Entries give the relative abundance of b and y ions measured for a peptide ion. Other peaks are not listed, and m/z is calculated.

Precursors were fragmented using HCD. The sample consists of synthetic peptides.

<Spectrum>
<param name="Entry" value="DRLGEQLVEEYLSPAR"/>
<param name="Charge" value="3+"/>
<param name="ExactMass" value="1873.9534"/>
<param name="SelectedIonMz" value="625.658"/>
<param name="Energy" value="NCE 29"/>
<mz_values>172.108 175.119 246.156 272.135 343.209 350.175 353.698 385.219 406.717 430.241 456.251 520.772 543.325 571.283 585.293 666.825 699.342 706.388 812.426 835.431 911.495 964.473 1040.537 1063.542 1169.580 1176.626 1332.643</mz_values>
<intensity_values>2.0 7.0 1.0 2.0 39.0 13.0 3.0 1.0 22.0 100.0 13.0 9.0 68.0 12.0 9.0 2.0 54.0 52.0 76.0 36.0 33.0 62.0 16.0 11.0 29.0 1.0 10.0</intensity_values>
<ion>"y3(2+)" "y1" "y2" "b2" "y3" "b6(2+)" "y6(2+)" "b3" "b7(2+)" "y4" "b8(2+)" "b9(2+)" "y5" "b5" "b10(2+)" "b11(2+)" "b6" "y6" "b7" "y7" "b8" "y8" "b9" "y9" "b10" "y10" "b11"</ion>
</Spectrum>

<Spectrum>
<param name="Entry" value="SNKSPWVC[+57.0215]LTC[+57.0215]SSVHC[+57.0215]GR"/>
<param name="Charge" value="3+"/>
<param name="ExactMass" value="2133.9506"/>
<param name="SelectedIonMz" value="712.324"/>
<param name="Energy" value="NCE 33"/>
<mz_values>175.119 202.082 232.140 265.119 330.177 358.169 392.171 401.685 417.209 480.224 481.700 529.230 532.224 588.766 628.298 668.781 700.341 715.330 718.316 799.410 802.362 811.355 859.882 903.398 959.440 962.393 967.445 1063.441 1176.525 1336.556 1435.624</mz_values>
<intensity_values>29.0 27.0 20.0 23.0 49.0 18.0 47.0 5.0 88.0 5.0 8.0 78.0 21.0 6.0 38.0 37.0 8.0 44.0 31.0 18.0 83.0 14.0 100.0 51.0 7.0 84.0 15.0 96.0 44.0 65.0 33.0</intensity_values>
<ion>"y1" "b2" "y2" "y4(2+)" "b3" "y6(2+)" "y3" "y7(2+)" "b4" "b8(2+)" "y8(2+)" "y4" "y9(2+)" "y10(2+)" "y5" "y11(2+)" "b6" "y6" "y12(2+)" "b7" "y7" "y13(2+)" "y14(2+)" "y15(2+)" "b8" "y8" "y16(2+)" "y9" "y10" "y11" "y12"</ion>
</Spectrum>

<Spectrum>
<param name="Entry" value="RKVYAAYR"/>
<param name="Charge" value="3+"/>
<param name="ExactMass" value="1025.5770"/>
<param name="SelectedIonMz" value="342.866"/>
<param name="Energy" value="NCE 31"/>
<mz_values>143.105 175.119 192.640 205.113 274.171 285.203 309.690 322.164 338.182 384.272 409.219 480.257 547.335 618.372 643.320 689.409 742.388</mz_values>
<intensity_values>2.0 33.0 6.0 2.0 5.0 26.0 1.0 2.0 34.0 21.0 83.0 100.0 5.0 3.0 26.0 2.0 3.0</intensity_values>
<ion>"b2(2+)" "y1" "b3(2+)" "y3(2+)" "b4(2+)" "b2" "b5(2+)" "y5(2+)" "y2" "b3" "y3" "y4" "b4" "b5" "y5" "b6" "y6"</ion>
</Spectrum>

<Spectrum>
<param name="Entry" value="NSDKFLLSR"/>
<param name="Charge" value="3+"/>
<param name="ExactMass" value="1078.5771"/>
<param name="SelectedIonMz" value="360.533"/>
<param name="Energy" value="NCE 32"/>
<mz_values>175.119 188.121 202.082 262.151 317.109 375.235 382.245 445.204 488.319 592.273 635.388 763.482</mz_values>
<intensity_values>35.0 4.0 4.0 79.0 1.0 100.0 3.0 1.0 38.0 6.0 40.0 3.0</intensity_values>
<ion>"y1" "y3(2+)" "b2" "y2" "b3" "y3" "y6(2+)" "b4" "y4" "b5" "y5" "y6"</ion>
</Spectrum>

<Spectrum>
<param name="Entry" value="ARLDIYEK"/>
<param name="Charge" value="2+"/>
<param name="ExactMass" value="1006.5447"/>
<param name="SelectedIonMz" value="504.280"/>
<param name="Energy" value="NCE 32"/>
<mz_values>147.113 228.146 276.155 341.230 439.219 456.257 552.303 569.341 667.330 732.404 780.414 861.446</mz_values>
<intensity_values>58.0 6.0 25.0 2.0 20.0 96.0 17.0 100.0 4.0 93.0 8.0 71.0</intensity_values>
<ion>"y1" "b2" "y2" "b3" "y3" "b4" "y4" "b5" "y5" "b6" "y6" "b7"</ion>
</Spectrum>

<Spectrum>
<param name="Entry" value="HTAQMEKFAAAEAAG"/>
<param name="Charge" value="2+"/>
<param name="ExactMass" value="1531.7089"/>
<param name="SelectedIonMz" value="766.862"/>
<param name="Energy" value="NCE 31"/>
<mz_values>147.076 218.114 239.114 310.151 438.210 487.232 522.750 558.269 569.250 593.787 658.309 693.827 698.293 826.388 1044.493 1115.530 1186.567 1294.610 1315.610</mz_values>
<intensity_values>19.0 12.0 100.0 19.0 33.0 12.0 18.0 26.0 34.0 20.0 32.0 60.0 70.0 31.0 23.0 27.0 13.0 18.0 11.0</intensity_values>
<ion>"y2" "y3" "b2" "b3" "b4" "b8(2+)" "b9(2+)" "b10(2+)" "b5" "b11(2+)" "b12(2+)" "b13(2+)" "b6" "b7" "b9" "b10" "b11" "y13" "b12"</ion>
</Spectrum>

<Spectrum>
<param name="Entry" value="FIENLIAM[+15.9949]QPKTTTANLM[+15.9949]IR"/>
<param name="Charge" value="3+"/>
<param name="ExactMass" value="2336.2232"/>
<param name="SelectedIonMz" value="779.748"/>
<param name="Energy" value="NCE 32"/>
<mz_values>175.119 261.160 288.203 390.202 435.238 504.245 548.323 582.824 617.329 631.350 662.365 695.380 730.413 733.403 768.897 801.451 804.416 834.450 860.958 917.500 935.498 948.486 974.521 1036.546 1039.043 1095.585 1164.641 1261.693 1389.752 1607.824</mz_values>
<intensity_values>11.0 85.0 3.0 21.0 6.0 25.0 4.0 5.0 24.0 36.0 10.0 7.0 3.0 11.0 28.0 2.0 100.0 17.0 100.0 27.0 20.0 3.0 40.0 26.0 67.0 4.0 5.0 56.0 8.0 3.0</intensity_values>
<ion>"y1" "b2" "y2" "b3" "y3" "b4" "y4" "y10(2+)" "b5" "y11(2+)" "y5" "y12(2+)" "b6" "y6" "y13(2+)" "b7" "y14(2+)" "y7" "y15(2+)" "y16(2+)" "y8" "b8" "y17(2+)" "y9" "y18(2+)" "y19(2+)" "y10" "y11" "y12" "y14"</ion>
</Spectrum>

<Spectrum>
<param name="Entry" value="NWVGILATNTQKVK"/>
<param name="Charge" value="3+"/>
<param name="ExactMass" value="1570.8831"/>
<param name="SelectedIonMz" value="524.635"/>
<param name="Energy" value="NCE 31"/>
<mz_values>147.113 246.181 301.130 374.276 400.198 409.740 445.259 501.801 558.343 586.854 603.382 636.388 717.425 818.473 889.510 1002.594</mz_values>
<intensity_values>23.0 14.0 56.0 6.0 24.0 7.0 17.0 69.0 14.0 100.0 18.0 86.0 35.0 83.0 99.0 50.0</intensity_values>
<ion>"y1" "y2" "b2" "y3" "b3" "y7(2+)" "y8(2+)" "y9(2+)" "y10(2+)" "y11(2+)" "y5" "y12(2+)" "y6" "y7" "y8" "y9"</ion>
</Spectrum>